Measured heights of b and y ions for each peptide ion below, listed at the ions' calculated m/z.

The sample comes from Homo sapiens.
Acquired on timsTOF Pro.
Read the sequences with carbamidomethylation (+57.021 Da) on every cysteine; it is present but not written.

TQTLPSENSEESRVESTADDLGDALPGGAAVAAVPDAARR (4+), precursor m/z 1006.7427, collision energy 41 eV
1. 331.161 7861 b3
2. 444.245 7861 b4
3. 513.296 9999 y10++
4. 628.330 5517 b6
5. 867.966 4550 y19++
6. 1039.535 3654 y22++
7. 1216.533 1517 b11
8. 1233.615 6967 y26++

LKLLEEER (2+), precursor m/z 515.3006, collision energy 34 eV
1. 242.186 9999 b2
2. 304.162 6635 y2
3. 562.247 8412 y4
4. 675.331 9623 y5
5. 788.415 7944 y6
6. 916.510 2802 y7

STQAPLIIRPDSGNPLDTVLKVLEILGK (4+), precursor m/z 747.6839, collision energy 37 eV
1. 317.146 6454 b3
2. 317.218 4892 y3
3. 388.183 4821 b4
4. 430.302 4255 y4
5. 450.300 4326 y8++
6. 556.376 9999 y10++
7. 664.413 6381 y12++
8. 771.497 9784 y7
9. 898.530 3120 y17++
10. 899.592 4963 y8
11. 1111.745 2553 y10
12. 1212.793 5034 y11
13. 1327.820 638 y12

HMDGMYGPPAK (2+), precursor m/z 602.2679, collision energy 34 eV
1. 269.107 5244 b2
2. 412.255 6723 y4
3. 469.277 4672 y5
4. 572.196 5576 b5
5. 735.259 984 b6
6. 763.381 2705 y7
7. 792.280 9999 b7
8. 889.333 1721 b8
9. 935.429 4016 y9
10. 986.386 8276 b9
11. 1066.470 5244 y10

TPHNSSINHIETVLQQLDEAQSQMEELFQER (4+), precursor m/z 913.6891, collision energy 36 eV
1. 304.162 4177 y2
2. 432.220 3100 y3
3. 541.253 6835 y8++
4. 551.275 8100 b10++
5. 579.289 7470 y4
6. 605.282 6137 y9++
7. 615.797 5444 b11++
8. 648.798 4494 y10++
9. 666.321 7280 b12++
10. 692.373 3164 y5
11. 712.827 6581 y11++
12. 715.855 5698 b13++
13. 748.346 6581 y12++
14. 772.397 6201 b14++
15. 821.415 5190 y6
16. 836.426 1202 b15++
17. 900.455 2849 b16++
18. 950.458 5253 y7
19. 956.997 6772 b17++
20. 988.460 9999 b9
21. 1014.511 5698 b18++
22. 1054.981 3796 y17++
23. 1079.032 5253 b19++
24. 1081.498 2531 y8
25. 1178.580 4558 b21++
26. 1209.557 5317 y9
27. 1211.581 2405 y20++
28. 1222.096 3037 b22++
29. 1230.586 633 b11
30. 1296.589 633 y10
31. 1351.646 2785 b24++
32. 1424.647 3354 y11
33. 1495.685 2531 y12

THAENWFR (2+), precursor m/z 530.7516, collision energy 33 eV
1. 508.267 6137 y3
2. 553.237 6479 b5
3. 622.310 9999 y4
4. 751.352 2954 y5
5. 822.389 8295 y6
6. 959.448 2614 y7

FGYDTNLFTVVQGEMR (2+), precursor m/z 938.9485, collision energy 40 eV
1. 483.187 6791 b4
2. 492.223 9999 y4
3. 584.235 3740 b5
4. 620.282 6718 y5
5. 719.350 7709 y6
6. 811.362 6030 b7
7. 818.419 3054 y7
8. 919.467 6869 y8
9. 958.430 687 b8
10. 1059.478 3130 b9
11. 1066.535 7021 y9
12. 1158.547 4733 b10
13. 1179.619 4121 y10
14. 1293.662 3816 y11
15. 1385.674 5727 b12

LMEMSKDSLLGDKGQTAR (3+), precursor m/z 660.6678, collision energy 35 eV
1. 347.204 4414 y3
2. 374.174 4804 b3
3. 505.215 1787 b4
4. 518.246 4636 b9++
5. 532.284 5307 y5
6. 573.317 2066 y11++
7. 660.379 9999 y6
8. 694.878 7206 y13++
9. 720.342 2571 b6
10. 738.394 5307 y14++
11. 803.914 5029 y15++
12. 832.427 4470 y8
13. 835.369 2123 b7
14. 868.436 9608 y16++
15. 933.956 5585 y17++
16. 945.511 6425 y9
17. 1145.627 1340 y11

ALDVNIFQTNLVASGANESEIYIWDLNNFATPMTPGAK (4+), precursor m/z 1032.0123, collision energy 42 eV
1. 372.224 6313 y4
2. 473.272 7104 y5
3. 510.763 8070 y10++
4. 513.267 7367 b5
5. 604.312 9999 y6
6. 626.351 5439 b6
7. 701.365 9120 y7
8. 773.419 1578 b7
9. 802.413 4384 y8
10. 873.450 6840 y9
11. 888.443 7104 y16++
12. 901.478 8334 b8
13. 1002.525 4824 b9
14. 1020.518 3332 y10
15. 1091.038 8246 y19++
16. 1116.568 3947 b10
17. 1399.758 6489 b13
18. 1476.715 1754 y14
19. 1486.790 5351 b14

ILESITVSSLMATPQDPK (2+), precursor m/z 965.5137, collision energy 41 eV
1. 443.250 9999 b4
2. 657.382 6484 b6
3. 685.352 5493 y6
4. 756.389 5165 y7
5. 1374.693 6703 y13

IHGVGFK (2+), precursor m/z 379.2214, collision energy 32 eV
1. 294.181 9999 y2
2. 308.172 7978 b3
3. 351.203 8808 y3
4. 450.271 8930 y4
5. 507.293 5356 y5
6. 644.352 7382 y6

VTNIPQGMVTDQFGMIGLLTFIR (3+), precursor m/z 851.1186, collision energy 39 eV
1. 288.203 2968 y2
2. 315.166 4841 b3
3. 428.250 3515 b4
4. 435.271 3835 y3
5. 525.303 2374 b5
6. 532.320 5707 y9++
7. 536.319 2512 y4
8. 649.403 2556 y5
9. 653.362 2922 b6
10. 710.383 3562 b7
11. 762.487 5024 y6
12. 819.509 9999 y7
13. 841.424 502 b8
14. 932.593 2237 y8
15. 940.492 5751 b9
16. 1041.540 3288 b10
17. 1062.553 4292 y19++
18. 1063.633 3925 y9
19. 1120.655 1461 y10
20. 1156.567 2512 b11
21. 1267.723 1644 y11
22. 1284.625 2237 b12